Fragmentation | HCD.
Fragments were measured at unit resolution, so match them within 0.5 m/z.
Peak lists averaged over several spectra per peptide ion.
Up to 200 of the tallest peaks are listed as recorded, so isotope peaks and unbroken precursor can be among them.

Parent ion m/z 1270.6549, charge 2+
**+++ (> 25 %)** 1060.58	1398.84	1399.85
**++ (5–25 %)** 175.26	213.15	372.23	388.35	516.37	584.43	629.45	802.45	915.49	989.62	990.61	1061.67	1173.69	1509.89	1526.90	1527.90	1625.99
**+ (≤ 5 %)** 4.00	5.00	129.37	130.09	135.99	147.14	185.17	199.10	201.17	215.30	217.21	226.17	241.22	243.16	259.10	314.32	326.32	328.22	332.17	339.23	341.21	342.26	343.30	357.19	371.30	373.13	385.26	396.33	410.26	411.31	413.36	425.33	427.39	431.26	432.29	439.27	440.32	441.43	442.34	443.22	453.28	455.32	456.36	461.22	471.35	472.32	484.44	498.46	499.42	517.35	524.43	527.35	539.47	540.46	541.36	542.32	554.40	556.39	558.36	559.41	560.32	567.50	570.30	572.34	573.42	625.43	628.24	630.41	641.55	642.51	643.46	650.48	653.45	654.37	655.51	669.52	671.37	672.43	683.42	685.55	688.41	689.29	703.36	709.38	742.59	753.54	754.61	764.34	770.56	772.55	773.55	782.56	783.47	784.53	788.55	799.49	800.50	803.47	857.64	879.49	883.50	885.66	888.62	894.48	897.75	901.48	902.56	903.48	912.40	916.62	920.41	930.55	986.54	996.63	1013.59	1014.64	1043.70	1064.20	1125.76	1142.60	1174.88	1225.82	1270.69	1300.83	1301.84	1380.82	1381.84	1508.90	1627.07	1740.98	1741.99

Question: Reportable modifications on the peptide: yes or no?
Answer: Yes, carbamidomethylation on C16.

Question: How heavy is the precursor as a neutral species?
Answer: The value is 2539.295 Da, the product of (m/z − 1.00728) and 2.

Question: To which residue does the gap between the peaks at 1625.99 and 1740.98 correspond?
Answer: Observed difference: 114.99. Matching residue: aspartate (D). Residue mass: 115.03.

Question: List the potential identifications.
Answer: LVIEESEDVQPQIASC[Carbamidomethyl]LLQNVR
Confidence: confident

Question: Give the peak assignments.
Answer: y1 (175.26) | a2 (185.17) | b2 (213.15) | b3 (326.32) | y3-NH3 (371.30) | y3 (388.35) | a4 (427.39) | b4 (455.32) | y4-NH3 (499.42) | y4 (516.37) | y4 isotope (517.35) | a5 (556.39) | b5 (584.43) | y5 (629.45) | y5 isotope (630.41) | a6 (643.46) | b6-H2O (653.45) | b6 (671.37) | y6 (742.59) | b7-H2O (782.56) | b7 (800.50) | y7 (902.56) | y7 isotope (903.48) | b8 (915.49) | b8 isotope (916.62) | y8 (989.62) | y8 isotope (990.61) | b9-H2O (996.63) | b9 (1014.64) | y9 (1060.58) | y9 isotope (1061.67) | b10 (1142.60) | y10 (1173.69) | y10 isotope (1174.88) | y11 (1301.84) | y12-H2O (1380.82) | y12-NH3 (1381.84) | y12 (1398.84) | y12 isotope (1399.85) | y13-H2O (1508.90) | y13-NH3 (1509.89) | y13 (1526.90) | y13 isotope (1527.90) | y14 (1625.99) | y14 isotope (1627.07) | y15 (1740.98) | y15 isotope (1741.99)

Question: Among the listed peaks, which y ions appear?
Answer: y1, y3, y4, y5, y6, y7, y8, y9, y10, y11, y12, y13, y14 and y15.